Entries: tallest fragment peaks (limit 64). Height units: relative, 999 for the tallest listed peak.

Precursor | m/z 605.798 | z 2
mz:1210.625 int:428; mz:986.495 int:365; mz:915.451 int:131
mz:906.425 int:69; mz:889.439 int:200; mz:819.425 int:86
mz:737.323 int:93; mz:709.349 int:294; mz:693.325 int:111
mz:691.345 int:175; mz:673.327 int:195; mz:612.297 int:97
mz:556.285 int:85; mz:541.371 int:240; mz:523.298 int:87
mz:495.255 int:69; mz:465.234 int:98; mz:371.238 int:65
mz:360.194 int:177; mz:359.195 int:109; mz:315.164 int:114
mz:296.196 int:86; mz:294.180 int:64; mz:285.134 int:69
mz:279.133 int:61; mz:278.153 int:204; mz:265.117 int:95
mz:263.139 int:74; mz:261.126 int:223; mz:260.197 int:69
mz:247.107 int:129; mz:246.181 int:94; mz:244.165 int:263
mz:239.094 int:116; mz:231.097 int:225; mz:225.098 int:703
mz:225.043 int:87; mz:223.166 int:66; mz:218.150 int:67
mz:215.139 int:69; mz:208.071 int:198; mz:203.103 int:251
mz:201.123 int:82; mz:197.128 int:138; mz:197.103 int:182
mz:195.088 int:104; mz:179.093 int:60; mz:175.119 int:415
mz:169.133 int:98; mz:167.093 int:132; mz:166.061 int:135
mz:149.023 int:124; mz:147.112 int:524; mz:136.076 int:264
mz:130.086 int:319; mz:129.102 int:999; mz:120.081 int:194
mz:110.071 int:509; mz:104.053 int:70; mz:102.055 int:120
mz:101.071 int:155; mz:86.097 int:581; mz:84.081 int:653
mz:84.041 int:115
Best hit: SHPPVSNVDMK
Conf.: 0.99
Formula: C51H83N15O17S
Share of listed intensity explained: 42%
Source protein: Ras-related protein Rab-25 (G4LZE2)
Organism: Schistosoma mansoni
Residues the ladder does not order: S1-H2, P4-V5, S6-D9
Peak assignments:
- 84.08: immonium K-NH3
- 104.05: immonium M
- 110.07: immonium H
- 129.10: y1-H2O
- 130.09: y1-NH3
- 147.11: y1
- 197.10: a2
- 225.10: b2
- 261.13: y2-NH3
- 278.15: y2
- 294.18: internal-PPV
- 495.26: internal-PPVSN
- 612.30: internal-PVSNVD
- 693.33: y6
- 889.44: y8
- 986.50: y9

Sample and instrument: The sample was taken from Schistosoma mansoni. Protease for the digest: trypsin.